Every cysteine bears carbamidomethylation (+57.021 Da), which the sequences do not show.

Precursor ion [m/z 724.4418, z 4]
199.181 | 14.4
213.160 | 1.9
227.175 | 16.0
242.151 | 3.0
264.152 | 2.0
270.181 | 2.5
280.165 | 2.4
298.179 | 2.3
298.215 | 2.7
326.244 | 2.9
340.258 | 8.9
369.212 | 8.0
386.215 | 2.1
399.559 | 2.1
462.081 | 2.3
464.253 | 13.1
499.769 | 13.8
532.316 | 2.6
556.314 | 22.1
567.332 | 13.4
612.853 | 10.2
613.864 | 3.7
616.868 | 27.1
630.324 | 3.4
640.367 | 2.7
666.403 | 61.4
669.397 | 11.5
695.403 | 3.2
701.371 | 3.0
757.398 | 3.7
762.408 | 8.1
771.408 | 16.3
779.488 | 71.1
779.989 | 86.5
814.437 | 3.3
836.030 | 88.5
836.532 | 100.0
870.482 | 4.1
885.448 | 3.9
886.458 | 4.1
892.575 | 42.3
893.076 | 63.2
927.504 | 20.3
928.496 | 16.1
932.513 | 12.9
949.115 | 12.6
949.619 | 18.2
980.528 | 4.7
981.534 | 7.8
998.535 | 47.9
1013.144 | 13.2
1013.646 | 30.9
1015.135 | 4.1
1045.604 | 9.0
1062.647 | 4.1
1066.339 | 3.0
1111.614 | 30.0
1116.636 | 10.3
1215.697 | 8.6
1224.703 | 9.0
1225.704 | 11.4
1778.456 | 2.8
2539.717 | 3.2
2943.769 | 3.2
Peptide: IPSIATGMVGALLLLLVVALGIGLFMRR (confidence 0.80) or PISIATGMVGALLLLLVVALGIGLFMRR (confidence 0.10)
Fragment matches, taking the likeliest candidate:
567.332,y10 2+
616.868,y11 2+
666.403,y12 2+
779.488,y14 2+
836.030,y15 2+
892.575,y16 2+
949.115,y17 2+
1013.144,y19 2+
298.179,b3
640.367,b7
771.408,b8
870.482,b9
927.504,b10
998.535,b11
1111.614,b12
1224.703,b13
762.408,y6-NH3
932.513,y8-NH3
1045.604,y9-NH3
1116.636,y10-NH3
1215.697,y11-NH3
280.165,b3-H2O
980.528,b11-H2O
270.181,a3
199.181,internal LL-CO
213.160,internal LV
227.175,internal LL
242.151,internal GAL
298.215,internal ALL
326.244,internal LLV
340.258,internal LLL
369.212,internal PSIA
779.989,y14 2+ M+1
836.532,y15 2+ M+1
893.076,y16 2+ M+1
949.619,y17 2+ M+1
1013.646,y19 2+ M+1
1225.704,b13 M+1

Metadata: Sampled organism(s): Homo sapiens. Proteolysis was carried out with trypsin. Fragmented by HCD.